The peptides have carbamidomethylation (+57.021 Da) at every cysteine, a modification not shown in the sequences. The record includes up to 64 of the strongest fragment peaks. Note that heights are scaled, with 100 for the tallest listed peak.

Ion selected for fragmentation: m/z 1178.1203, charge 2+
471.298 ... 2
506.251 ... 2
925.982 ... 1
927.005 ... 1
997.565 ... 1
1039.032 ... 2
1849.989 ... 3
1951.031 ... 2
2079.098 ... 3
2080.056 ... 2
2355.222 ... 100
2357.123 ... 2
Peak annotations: y4 = 471.298 | y10 = 997.565 | y17 = 1849.989 | y18 = 1951.031 | y19 = 2079.098
Plausible peptides:
#1 LYQTPNNIDIWIGGVAEPLNK (prob. 90%)
Modified residues: none
Theoretical neutral mass: 2354.2270 Da
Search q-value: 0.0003
Species: Bos taurus
Neutral mass: 2354.226 Da

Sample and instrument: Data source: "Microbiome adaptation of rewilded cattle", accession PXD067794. The sample was sourced from Bos taurus. The study examines the gut microbiome of a herd of rewilded cattle foraging on forest plants, grasses and seaweeds, using metagenomics, metaproteomics and plant DNA sequencing. Faecal samples from one collection period were analysed by metaproteomics to see which forages are digested and how microbial functions look. Microbial cells washed off faeces with tert-butanol/Tween buffer, bead-beaten in SDS lysis buffer, cleaned by SDS-PAGE, in-gel trypsin digestion; nano-LC-MS/MS on a timsTOF Pro. The sample: material: feces; setting: rewilded free-ranging herd, forest and coastal foraging; extract: microbial cell protein, in-gel tryptic digest. Proteolysis was carried out with trypsin. Mass spectrometer used: timsTOF Pro.